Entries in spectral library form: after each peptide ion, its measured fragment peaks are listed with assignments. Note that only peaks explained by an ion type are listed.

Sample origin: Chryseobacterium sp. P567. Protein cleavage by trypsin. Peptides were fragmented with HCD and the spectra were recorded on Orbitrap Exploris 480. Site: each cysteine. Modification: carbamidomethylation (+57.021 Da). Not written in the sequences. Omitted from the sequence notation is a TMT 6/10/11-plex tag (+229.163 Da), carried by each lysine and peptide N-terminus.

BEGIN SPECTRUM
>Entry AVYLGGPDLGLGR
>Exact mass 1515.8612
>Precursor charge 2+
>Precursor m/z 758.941
(136.076,165) (Y immonium)
(158.092,76) (y1-NH3)
(175.119,222) (y1)
(213.087,88) (internal PD)
(215.114,85) (y2-NH3)
(230.170,935) (whole tag)
(273.212,252) (a1)
(301.207,561) (b1)
(327.130,66) (internal GGPD)
(372.281,176) (a2)
(400.275,478) (b2)
(402.246,81) (y4)
(515.329,999) (y5)
(535.343,96) (a3)
(563.339,475) (b3)
(676.424,318) (b4)
(733.444,191) (b5)
(784.428,98) (y8)
(790.465,240) (b6)
(841.451,350) (y9)
(954.535,279) (y10)
(1002.544,542) (b8)
(1117.599,435) (y11)
(1172.652,141) (b10)
(1216.667,276) (y12)
END SPECTRUM
Posterior probability: 99%

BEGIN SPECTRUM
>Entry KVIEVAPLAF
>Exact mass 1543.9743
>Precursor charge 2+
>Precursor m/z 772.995
(120.080,30) (F immonium)
(141.102,13) (internal AP-CO)
(157.133,12) (internal LA-CO)
(166.086,69) (y1)
(169.097,33) (internal AP)
(183.149,240) (internal PL-CO)
(185.128,25) (internal LA)
(211.144,220) (internal PL)
(230.170,46) (whole tag)
(237.123,60) (y2)
(282.181,173) (internal APL)
(350.207,15) (y3)
(353.219,27) (internal APLA)
(447.260,116) (y4)
(514.349,502) (b5^2)
(518.296,13) (y5)
(540.863,24) (b6-H2O^2)
(549.867,999) (b6^2)
(559.433,13) (a1)
(587.427,82) (b1)
(598.394,236) (b7^2)
(654.936,180) (b8^2)
(658.501,19) (a2)
(686.496,74) (b2)
(690.455,37) (b9^2)
(799.579,70) (b3)
(900.626,39) (a4)
(928.621,299) (b4)
(999.693,60) (a5)
(1027.689,263) (b5)
(1070.731,43) (a6)
(1098.727,349) (b6)
(1308.871,11) (b8)
END SPECTRUM
Posterior probability: 99%

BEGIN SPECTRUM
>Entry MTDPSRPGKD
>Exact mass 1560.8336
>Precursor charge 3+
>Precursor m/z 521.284
(112.087,30) (R-NH3 immonium)
(230.170,254) (whole tag)
(323.193,45) (y4^2)
(333.216,25) (a1)
(341.193,68) (internal PSR)
(361.211,38) (b1)
(459.239,28) (b6^2)
(462.258,50) (b2)
(484.279,54) (y7-H2O^2)
(484.774,44) (y7-NH3^2)
(493.285,999) (y7^2)
(548.323,51) (y3)
(577.285,730) (b3)
(601.322,22) (y9^2)
(645.376,257) (y4)
(900.441,18) (b6-NH3)
END SPECTRUM
Posterior probability: 95%

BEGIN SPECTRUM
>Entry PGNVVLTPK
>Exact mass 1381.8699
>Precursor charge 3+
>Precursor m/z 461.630
(187.144,39) (internal LT-CO)
(215.139,50) (internal LT)
(230.170,540) (whole tag)
(237.168,307) (y2^2)
(376.275,968) (y1)
(384.245,45) (b2)
(470.293,46) (a3)
(473.328,999) (y2)
(498.287,748) (b3)
(569.360,308) (a4)
(574.376,172) (y3)
(597.355,911) (b4)
(668.428,70) (a5)
(669.448,103) (y4-H2O)
(687.460,147) (y4)
(696.423,522) (b5)
(809.506,122) (b6)
END SPECTRUM
Posterior probability: 99%